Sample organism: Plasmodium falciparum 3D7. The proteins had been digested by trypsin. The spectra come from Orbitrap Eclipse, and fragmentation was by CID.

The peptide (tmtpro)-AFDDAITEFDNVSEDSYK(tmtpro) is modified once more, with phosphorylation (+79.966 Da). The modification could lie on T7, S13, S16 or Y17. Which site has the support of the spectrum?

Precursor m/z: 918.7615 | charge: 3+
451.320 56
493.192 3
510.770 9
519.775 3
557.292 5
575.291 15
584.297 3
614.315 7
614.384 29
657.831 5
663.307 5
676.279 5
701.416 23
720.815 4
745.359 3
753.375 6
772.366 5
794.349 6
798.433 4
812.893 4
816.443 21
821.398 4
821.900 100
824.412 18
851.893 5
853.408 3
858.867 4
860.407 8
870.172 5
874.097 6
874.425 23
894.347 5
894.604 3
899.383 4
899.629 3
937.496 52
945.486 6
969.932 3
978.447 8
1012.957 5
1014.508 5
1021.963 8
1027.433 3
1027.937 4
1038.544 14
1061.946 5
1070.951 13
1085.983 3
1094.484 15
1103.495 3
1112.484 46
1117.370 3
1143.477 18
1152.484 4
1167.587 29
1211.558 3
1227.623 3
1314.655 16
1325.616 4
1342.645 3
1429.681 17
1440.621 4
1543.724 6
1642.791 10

The fragment evidence, y3 at 701.416, y4 at 816.443 and y5 at 945.486, agrees with S13 but not with S16. On the basis of y2 at 614.384, y3 at 701.416 and y4 at 816.443, the site that fits is S13, not Y17. The observation of y6 at 1112.484, b8 at 1167.587 and b10 at 1429.681 is consistent with S13 and inconsistent with T7. It is on S13, making the peptide (tmtpro)-AFDDAITEFDNVS(ph)EDSYK(tmtpro).

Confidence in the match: 99%
Peaks accounted for:
451.320  y1
493.192  int TEFD
557.292  y7-H3PO4 2+
614.315  y8-H3PO4 2+
614.384  y2
663.307  y8 2+
701.416  y3
720.815  y9 2+
745.359  y10-H3PO4 2+
753.375  b4
794.349  y10 2+
798.433  y4-H2O
816.443  y4
824.412  b5
858.867  y11 2+
860.407  y12-H3PO4 2+
937.496  b6
945.486  y5
1014.508  y6-H3PO4
1038.544  b7
1112.484  y6
1167.587  b8
1211.558  y7
1227.623  y8-H3PO4
1314.655  b9
1342.645  y9-H3PO4
1429.681  b10
1440.621  y9
1543.724  b11
1642.791  b12